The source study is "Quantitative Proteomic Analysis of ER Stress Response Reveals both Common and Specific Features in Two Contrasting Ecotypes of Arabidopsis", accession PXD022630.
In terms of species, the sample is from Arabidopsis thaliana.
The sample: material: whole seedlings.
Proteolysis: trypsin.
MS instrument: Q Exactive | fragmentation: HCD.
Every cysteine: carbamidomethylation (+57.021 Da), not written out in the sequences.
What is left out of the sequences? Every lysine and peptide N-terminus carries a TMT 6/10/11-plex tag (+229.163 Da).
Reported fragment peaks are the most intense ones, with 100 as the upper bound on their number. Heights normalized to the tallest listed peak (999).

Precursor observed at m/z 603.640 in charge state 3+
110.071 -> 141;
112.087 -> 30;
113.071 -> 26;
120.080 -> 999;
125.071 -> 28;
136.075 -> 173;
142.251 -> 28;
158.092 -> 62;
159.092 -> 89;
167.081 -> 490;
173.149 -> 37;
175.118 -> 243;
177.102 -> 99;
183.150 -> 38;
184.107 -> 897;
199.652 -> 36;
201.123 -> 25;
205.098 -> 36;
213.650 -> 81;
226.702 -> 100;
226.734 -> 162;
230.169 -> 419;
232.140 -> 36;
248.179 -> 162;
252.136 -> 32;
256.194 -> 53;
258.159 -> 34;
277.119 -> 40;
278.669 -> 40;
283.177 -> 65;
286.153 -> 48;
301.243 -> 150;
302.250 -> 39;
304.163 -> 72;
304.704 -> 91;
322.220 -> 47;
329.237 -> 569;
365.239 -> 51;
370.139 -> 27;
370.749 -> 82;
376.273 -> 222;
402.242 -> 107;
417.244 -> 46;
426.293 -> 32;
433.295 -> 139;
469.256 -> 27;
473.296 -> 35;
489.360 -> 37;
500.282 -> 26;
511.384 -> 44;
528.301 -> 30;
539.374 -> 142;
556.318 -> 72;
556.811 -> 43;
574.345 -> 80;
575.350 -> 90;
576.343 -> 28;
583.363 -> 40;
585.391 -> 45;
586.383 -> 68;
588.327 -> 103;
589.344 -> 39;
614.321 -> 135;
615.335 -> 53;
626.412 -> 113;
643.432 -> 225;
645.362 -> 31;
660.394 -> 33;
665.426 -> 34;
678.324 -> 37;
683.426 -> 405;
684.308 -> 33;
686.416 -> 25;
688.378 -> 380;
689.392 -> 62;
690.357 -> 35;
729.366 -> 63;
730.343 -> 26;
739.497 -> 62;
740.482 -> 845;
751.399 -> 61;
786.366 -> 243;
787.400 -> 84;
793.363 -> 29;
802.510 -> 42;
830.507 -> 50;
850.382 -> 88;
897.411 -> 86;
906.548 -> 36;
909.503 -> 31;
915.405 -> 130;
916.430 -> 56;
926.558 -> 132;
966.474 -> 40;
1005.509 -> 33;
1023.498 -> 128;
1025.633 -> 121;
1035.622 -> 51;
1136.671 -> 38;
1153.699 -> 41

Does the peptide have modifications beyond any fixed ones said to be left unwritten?
Yes, the peptide carries oxidation on M11.

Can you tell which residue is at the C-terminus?
Arginine (R).

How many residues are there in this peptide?
It contains 14 residues.

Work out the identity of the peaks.
175.118: y(1) +R; 304.163: y(2) +E; 417.244: y(3) +I; 678.324: y(5) +NM(+15.99); 793.363: y(6) +D; 850.382: y(7) +G; 329.237: b(1) +V; 426.293: b(2) +P; 539.374: b(3) +I; 626.412: b(4) +S; 683.426: b(5) +G; 830.507: b(6) +F; 158.092: y(1)-17; 286.153: y(2)-18; 500.282: y(4)-64; 614.321: y(5)-64; 786.366: y(7)-64; 915.405: y(8)-64; 665.426: b(5)-18; 301.243: a(1); 511.384: a(3); 802.510: a(6); 112.087: R-17 immonium; 120.080: F immonium; 230.169: intact tag; 302.250: a(1)+i

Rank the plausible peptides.
VPISGFEGDNM(+15.99)IER
Confidence: 99%

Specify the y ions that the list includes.
y1, y2, y3, y5, y6 and y7.

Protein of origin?
Elongation factor 1-alpha 1 (A1, P0DH99), residues 191 to 204 (not unique: other genes encoding it, 3).

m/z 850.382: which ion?
The peak at m/z 850.382 is the ion y(7), which here means the last 7 residues (GDNMIER), charge 1+.